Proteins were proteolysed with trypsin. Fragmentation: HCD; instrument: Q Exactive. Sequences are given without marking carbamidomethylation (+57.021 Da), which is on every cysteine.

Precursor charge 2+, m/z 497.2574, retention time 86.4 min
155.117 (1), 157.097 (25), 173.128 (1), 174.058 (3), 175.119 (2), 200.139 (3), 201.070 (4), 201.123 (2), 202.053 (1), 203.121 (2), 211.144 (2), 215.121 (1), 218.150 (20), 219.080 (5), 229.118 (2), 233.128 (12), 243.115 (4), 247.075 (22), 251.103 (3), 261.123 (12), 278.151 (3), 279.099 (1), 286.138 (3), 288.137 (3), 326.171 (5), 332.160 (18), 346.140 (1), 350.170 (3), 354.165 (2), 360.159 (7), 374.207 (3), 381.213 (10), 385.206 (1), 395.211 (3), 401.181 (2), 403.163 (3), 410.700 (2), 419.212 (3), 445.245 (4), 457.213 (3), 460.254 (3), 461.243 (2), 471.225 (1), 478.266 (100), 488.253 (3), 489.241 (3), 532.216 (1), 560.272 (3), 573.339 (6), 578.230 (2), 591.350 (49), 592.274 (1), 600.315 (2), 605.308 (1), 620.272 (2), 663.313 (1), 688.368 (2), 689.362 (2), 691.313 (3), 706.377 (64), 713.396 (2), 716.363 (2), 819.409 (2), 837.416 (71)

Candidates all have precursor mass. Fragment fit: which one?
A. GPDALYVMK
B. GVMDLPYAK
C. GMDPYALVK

B - GVMDLPYAK. Looking at matched b and y ions, we get 2 for A, 10 for B and 0 for C.

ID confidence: very high
Annotated peaks: y2 (218.150), y3 (381.213), y4 (478.266), y5 (591.350), y6 (706.377), y7 (837.416), y7^2+ (419.212), b2 (157.097), b3 (288.137), b4 (403.163), y2-H2O (200.139), y2-NH3 (201.123), y4-H2O (460.254), y4-NH3 (461.243), y6-H2O (688.368), y7-H2O (819.409), y7-NH3^2+ (410.700), precursor-H2O^2+ (488.253), int LP (211.144), int MD-CO (219.080), int DL (229.118), int PY-CO (233.128), int MD (247.075), int PY (261.123), int DLP (326.171), int PYA (332.160), int VMD (346.140), int MDL (360.159), int LPY (374.207), int LPYA (445.245), int MDLP (457.213)